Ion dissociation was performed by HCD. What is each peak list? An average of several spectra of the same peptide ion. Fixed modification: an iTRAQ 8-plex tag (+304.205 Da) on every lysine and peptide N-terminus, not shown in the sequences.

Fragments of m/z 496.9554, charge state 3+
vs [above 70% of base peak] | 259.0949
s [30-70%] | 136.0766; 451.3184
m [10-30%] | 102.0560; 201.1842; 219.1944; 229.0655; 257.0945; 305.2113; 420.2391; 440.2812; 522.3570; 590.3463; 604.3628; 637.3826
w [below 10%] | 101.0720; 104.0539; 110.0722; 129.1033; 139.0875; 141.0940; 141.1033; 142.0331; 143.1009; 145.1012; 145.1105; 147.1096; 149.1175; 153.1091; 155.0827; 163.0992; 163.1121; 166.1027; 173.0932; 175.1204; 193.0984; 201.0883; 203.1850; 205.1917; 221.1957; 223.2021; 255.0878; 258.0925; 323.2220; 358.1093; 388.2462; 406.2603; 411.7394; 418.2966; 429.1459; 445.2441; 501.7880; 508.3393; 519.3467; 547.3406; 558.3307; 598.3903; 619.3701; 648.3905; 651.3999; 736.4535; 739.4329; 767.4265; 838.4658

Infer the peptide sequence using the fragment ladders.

The precursor at m/z 496.9554 with charge 3+ has a neutral mass of 1487.844 Da.

Here is the y series, read from the C-terminus and starting from water plus a proton (19.018):
y1 451.3184: +432.3006 = K(+304.21)
y2 522.3570: +71.0386 = A
y3 651.3999: +129.0429 = E
Going from the last y ion to the whole peptide (MH+): 837.45 = a gap, not read here

Here is the b series, read from the N-terminus and starting from a proton (1.007):
b1 418.2966: +417.2893 = L/I with the terminal +304.21
b2 547.3406: +129.0440 = E
b3 604.3628: +57.0222 = G
b4 767.4265: +163.0637 = Y
b5 838.4658: +71.0393 = A
Delta mass, final b ion to full peptide (MH+ minus water): 632.38 = a gap, not read here

Assigned peptide LEGYAEAK, theoretical mass 1487.845 Da. Note that the steps do not separate L from I.

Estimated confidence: 0.99
Annotation: 451.32 y1, 522.36 y2, 651.40 y3, 418.30 b1, 547.34 b2, 604.36 b3, 767.43 b4, 838.47 b5, 519.35 a2, 739.43 a4, 102.06 E immonium, 136.08 Y immonium, 305.21 cleaved tag